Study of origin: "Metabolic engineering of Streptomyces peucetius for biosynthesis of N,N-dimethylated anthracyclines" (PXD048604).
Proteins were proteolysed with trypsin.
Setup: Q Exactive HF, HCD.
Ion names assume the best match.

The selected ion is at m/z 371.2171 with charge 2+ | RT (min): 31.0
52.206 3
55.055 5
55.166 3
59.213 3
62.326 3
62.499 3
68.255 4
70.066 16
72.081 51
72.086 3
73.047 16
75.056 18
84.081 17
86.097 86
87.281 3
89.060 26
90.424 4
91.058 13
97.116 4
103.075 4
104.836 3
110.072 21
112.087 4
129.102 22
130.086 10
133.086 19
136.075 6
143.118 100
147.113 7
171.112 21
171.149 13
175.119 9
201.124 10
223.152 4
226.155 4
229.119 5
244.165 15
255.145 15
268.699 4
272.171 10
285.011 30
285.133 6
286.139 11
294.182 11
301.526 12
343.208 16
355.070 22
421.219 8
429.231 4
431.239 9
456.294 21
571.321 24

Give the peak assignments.
- y1, 175.119
- y2, 272.171
- y3, 343.208
- y4, 456.294
- y5, 571.321
- b2, 171.112
- b3, 286.139
- y2-NH3, 255.145
- a2, 143.118
- int(ID-CO), 201.124
- int(ID), 229.119
- P immonium, 70.066
- L/I immonium, 86.097
- R-NH3 immonium, 112.087

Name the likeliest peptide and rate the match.
GIDLAPR, highly likely

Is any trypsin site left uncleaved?
No missed sites.

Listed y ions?
y1, y2, y3, y4 and y5.

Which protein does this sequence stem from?
RNA polymerase-binding protein RbpA (rbpA, A0ABY6I4U8), residues 21 to 27.

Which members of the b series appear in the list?
b2 and b3.